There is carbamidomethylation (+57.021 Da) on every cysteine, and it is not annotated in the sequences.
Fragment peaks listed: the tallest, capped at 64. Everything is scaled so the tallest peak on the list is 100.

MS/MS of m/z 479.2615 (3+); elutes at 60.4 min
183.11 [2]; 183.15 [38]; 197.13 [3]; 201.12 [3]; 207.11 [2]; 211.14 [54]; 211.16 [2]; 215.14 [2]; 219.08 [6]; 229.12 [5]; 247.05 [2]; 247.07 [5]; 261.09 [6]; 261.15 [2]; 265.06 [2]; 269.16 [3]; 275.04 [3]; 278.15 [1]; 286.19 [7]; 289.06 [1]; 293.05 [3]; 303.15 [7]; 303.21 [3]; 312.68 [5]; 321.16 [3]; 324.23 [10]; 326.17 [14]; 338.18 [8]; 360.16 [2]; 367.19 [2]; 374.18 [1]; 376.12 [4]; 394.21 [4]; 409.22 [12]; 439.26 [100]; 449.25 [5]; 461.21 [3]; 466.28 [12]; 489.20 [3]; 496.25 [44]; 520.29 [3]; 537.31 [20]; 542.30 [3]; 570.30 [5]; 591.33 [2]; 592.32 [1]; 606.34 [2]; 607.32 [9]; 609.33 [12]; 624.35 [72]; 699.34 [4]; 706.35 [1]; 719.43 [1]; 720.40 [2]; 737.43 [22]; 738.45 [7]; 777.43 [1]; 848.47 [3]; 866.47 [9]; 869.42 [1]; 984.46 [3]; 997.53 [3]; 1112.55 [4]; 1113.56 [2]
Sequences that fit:
* [+26.0157]-LALDMEISAYRK: 0.90
PTMs: an acetaldehyde adduct on the N-terminus
Monoisotopic mass: 1434.7541 Da
Precursor error: +6.0 ppm
Share of listed intensity explained: 73%
Bond coverage: 9 of 11
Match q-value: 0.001
Protein: Lamin-B1 (LMNB1, P20700)
Position in protein: 368-379
Protein's organism: Homo sapiens
Order not shown by the fragments: L1-A2, R11-K12
Labelled peaks: 303.21: y2 | 466.28: y3 | 537.31: y4 | 269.16: y4²⁺ | 624.35: y5 | 312.68: y5²⁺ | 737.43: y6 | 866.47: y7 | 1112.55: y9 | 211.14: b2 | 324.23: b3 | 439.26: b4 | 570.30: b5 | 699.34: b6 | 286.19: y2-NH3 | 449.25: y3-NH3 | 520.29: y4-NH3 | 606.34: y5-H2O | 607.32: y5-NH3 | 720.40: y6-NH3 | 848.47: y7-H2O | 183.15: a2 | 542.30: a5 | 219.08: int. DM-CO | 229.12: int. LD | 247.07: int. DM | 261.09: int. ME | 360.16: int. LDM | 376.12: int. DME | 461.21: int. MEIS | 489.20: int. LDME

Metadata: Proteolytic enzyme: trypsin. Run on Q Exactive, fragmented with HCD.